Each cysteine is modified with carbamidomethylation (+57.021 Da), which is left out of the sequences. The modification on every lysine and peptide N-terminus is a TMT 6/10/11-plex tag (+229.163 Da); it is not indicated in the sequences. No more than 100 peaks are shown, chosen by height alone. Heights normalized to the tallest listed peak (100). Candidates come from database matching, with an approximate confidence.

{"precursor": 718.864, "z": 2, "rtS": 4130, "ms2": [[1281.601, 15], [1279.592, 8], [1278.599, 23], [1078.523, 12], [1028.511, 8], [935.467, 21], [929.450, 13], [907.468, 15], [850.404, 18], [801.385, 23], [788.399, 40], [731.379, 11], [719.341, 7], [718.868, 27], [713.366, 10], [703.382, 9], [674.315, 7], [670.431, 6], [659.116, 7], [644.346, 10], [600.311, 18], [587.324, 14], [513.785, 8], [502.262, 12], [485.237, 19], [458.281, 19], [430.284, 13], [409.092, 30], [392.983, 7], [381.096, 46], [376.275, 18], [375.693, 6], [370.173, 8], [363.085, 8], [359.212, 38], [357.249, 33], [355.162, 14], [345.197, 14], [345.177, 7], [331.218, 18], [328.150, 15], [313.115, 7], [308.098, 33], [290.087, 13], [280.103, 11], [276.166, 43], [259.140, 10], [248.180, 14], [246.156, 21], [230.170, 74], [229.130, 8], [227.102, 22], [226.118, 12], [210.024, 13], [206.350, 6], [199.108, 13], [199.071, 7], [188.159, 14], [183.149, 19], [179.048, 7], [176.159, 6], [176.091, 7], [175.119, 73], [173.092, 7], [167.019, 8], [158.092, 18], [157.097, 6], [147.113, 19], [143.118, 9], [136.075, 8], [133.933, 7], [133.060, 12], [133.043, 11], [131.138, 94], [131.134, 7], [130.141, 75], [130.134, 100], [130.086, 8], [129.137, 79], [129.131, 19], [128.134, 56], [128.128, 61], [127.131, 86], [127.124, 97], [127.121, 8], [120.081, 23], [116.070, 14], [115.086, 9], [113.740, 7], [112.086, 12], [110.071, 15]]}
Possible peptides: {"EVEGSGFPETR": 0.99}
Modifications: only the fixed ones
Calculated mass: 1435.7146 Da
Backbone bonds with an ion: 9 of 10
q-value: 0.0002
Protein: EH domain-binding protein 1-like protein 1 (EHBP1L1, Q8N3D4)
Protein's organism: Homo sapiens
Precursor neutral mass: 1435.713 Da
Order not shown by the fragments: P8-E9
Peak labels: imm(R-NH3) (112.086), imm(F) (120.081), reporter ion (127.121), reporter ion (127.124), reporter ion (127.131), reporter ion (128.128), reporter ion (128.134), reporter ion (129.131), reporter ion (129.137), reporter ion (130.134), reporter ion (130.141), reporter ion (131.134), reporter ion (131.138), y1-NH3 (158.092), y1 (175.119), cleaved tag (230.170), y2-NH3 (259.140), y2 (276.166), int(PET) (328.150), a1 (331.218), b1 (359.212), a2 (430.284), b2 (458.281), y4-NH3 (485.237), y4 (502.262), b3 (587.324), b4 (644.346), a5 (703.382), b5-H2O (713.366), parent++ (718.868), b5 (731.379), b6 (788.399), y8 (850.404), a7 (907.468), b7 (935.467), y10 (1078.523)

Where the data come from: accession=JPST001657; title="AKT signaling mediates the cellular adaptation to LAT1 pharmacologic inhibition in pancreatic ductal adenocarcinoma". The sample was taken from Homo sapiens. Enzyme: trypsin. For these measurements the instrument was Q Exactive.